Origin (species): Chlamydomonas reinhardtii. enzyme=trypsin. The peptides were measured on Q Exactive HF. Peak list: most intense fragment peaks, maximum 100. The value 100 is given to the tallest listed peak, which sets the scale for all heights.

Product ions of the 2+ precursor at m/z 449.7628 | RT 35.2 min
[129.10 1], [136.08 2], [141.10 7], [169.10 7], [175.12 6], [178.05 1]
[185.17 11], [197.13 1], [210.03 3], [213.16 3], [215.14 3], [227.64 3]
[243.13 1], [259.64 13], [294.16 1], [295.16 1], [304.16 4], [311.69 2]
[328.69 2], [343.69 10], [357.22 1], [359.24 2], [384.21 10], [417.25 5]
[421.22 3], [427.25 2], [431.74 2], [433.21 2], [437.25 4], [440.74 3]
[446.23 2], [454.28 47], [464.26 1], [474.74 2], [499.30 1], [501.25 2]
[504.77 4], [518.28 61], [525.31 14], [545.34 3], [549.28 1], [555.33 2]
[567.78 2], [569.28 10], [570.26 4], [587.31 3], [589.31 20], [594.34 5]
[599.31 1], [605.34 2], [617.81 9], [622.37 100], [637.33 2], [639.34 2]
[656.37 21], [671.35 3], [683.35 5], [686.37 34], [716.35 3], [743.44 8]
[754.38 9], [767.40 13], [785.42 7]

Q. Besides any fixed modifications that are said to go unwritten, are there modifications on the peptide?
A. Yes, the peptide is modified: oxidation on M7.

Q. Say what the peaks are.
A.
mz,ion
175.12,y1
421.22,y3
518.28,y4
259.64,y4²⁺
589.31,y5
295.16,y5²⁺
686.37,y6
343.69,y6²⁺
213.16,b2
357.22,y3-CH4SO
454.28,y4-CH4SO
501.25,y4-NH3
227.64,y4-CH4SO²⁺
525.31,y5-CH4SO
622.37,y6-CH4SO
311.69,y6-CH4SO²⁺
185.17,a2

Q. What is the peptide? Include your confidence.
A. VLPAPVM[Oxidation]R
Posterior probability: 99%

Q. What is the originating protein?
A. UBX domain-containing protein (CHLRE_03g200100v5, A0A2K3DZI1), residues 163 to 170.